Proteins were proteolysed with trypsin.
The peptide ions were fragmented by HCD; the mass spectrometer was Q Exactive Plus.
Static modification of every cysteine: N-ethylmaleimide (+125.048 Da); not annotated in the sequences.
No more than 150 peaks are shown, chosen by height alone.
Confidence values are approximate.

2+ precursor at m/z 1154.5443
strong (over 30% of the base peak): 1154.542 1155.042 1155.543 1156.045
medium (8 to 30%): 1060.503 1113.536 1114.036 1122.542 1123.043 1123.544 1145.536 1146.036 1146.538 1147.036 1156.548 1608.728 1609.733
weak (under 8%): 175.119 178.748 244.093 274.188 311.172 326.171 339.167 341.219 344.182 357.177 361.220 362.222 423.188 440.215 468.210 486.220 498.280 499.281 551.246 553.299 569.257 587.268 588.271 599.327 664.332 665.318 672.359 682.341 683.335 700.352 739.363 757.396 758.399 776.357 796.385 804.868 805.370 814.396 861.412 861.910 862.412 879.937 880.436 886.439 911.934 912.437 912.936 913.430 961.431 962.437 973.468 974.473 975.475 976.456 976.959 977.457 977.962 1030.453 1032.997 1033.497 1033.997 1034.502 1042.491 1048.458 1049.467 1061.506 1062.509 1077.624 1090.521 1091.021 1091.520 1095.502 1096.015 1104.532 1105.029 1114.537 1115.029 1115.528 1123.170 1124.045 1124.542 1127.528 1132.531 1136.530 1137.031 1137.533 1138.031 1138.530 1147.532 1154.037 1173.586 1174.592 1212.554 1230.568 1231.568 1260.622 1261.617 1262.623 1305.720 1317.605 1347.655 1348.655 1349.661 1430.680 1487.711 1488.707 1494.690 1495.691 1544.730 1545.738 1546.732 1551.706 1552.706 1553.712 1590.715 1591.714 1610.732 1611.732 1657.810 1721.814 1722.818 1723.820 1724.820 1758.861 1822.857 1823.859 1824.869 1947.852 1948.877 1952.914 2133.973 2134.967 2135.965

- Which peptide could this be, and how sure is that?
  ENLETLGGM[Oxidation]SSISSEGTTHSVR (prob. 99%)

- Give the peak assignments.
  175.119 → y1
244.093 → b2
274.188 → y2
326.171 → int(LET-H2O)
339.167 → b3-H2O
344.182 → int(LET)
357.177 → b3
361.220 → y3
362.222 → y3 iso1
468.210 → b4-H2O
486.220 → b4
498.280 → y4
499.281 → y4 iso1
569.257 → b5-H2O
587.268 → b5
588.271 → b5 iso1
599.327 → y5
665.318 → y13-H2O²⁺
672.359 → a6
682.341 → b6-H2O
700.352 → b6
739.363 → b7-H2O
757.396 → y7
758.399 → y7 iso1
776.357 → y15²⁺
796.385 → b8-H2O
804.868 → y16²⁺
805.370 → y16²⁺ iso1
814.396 → b8
861.412 → y17²⁺
861.910 → y17²⁺ iso1
862.412 → y17²⁺ iso2
879.937 → y18-CH4SO²⁺
880.436 → y18-CH4SO²⁺ iso1
886.439 → y8
911.934 → y18²⁺
912.437 → y18²⁺ iso1
912.936 → y18²⁺ iso2
913.430 → y18²⁺ iso3
961.431 → b9
962.437 → b9 iso1
973.468 → y9
974.473 → y9 iso1
975.475 → y9 iso2
976.456 → y19²⁺
976.959 → y19²⁺ iso1
977.457 → y19²⁺ iso2
977.962 → y19²⁺ iso3
1030.453 → b10-H2O
1032.997 → y20²⁺
1033.497 → y20²⁺ iso1
1033.997 → y20²⁺ iso2
1034.502 → y20²⁺ iso3
1042.491 → y10-H2O
1048.458 → b10
1049.467 → b10 iso1
1060.503 → y10
1061.506 → y10 iso1
1062.509 → y10 iso2
1122.542 → prec-CH4SO²⁺
1123.043 → prec-CH4SO²⁺ iso1
1123.544 → prec-CH4SO²⁺ iso2
1124.045 → prec-CH4SO²⁺ iso3
1145.536 → prec-H2O²⁺
1146.036 → prec-H2O²⁺ iso1
1146.538 → prec-H2O²⁺ iso2
1147.036 → prec-H2O²⁺ iso3
1154.542 → prec²⁺
1155.042 → prec²⁺ iso1
1155.543 → prec²⁺ iso2
1156.045 → prec²⁺ iso3
1173.586 → y11
1174.592 → y11 iso1
1230.568 → b12-H2O
1231.568 → b12-H2O iso1
1260.622 → y12
1261.617 → y12 iso1
1262.623 → y12 iso2
1317.605 → b13-H2O
1347.655 → y13
1348.655 → y13 iso1
1349.661 → y13 iso2
1430.680 → y14-CH4SO
1487.711 → y15-CH4SO
1488.707 → y15-CH4SO iso1
1494.690 → y14
1495.691 → y14 iso1
1544.730 → y16-CH4SO
1545.738 → y16-CH4SO iso1
1546.732 → y16-CH4SO iso2
1657.810 → y17-CH4SO
1721.814 → y17
1722.818 → y17 iso1
1723.820 → y17 iso2
1724.820 → y17 iso3
1758.861 → y18-CH4SO
1822.857 → y18
1823.859 → y18 iso1
1824.869 → y18 iso2
1947.852 → b19
2133.973 → b21
2134.967 → b21 iso1
2135.965 → b21 iso2

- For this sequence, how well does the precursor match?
  The deviation from the calculated m/z of 1154.5397 is +4.0 ppm.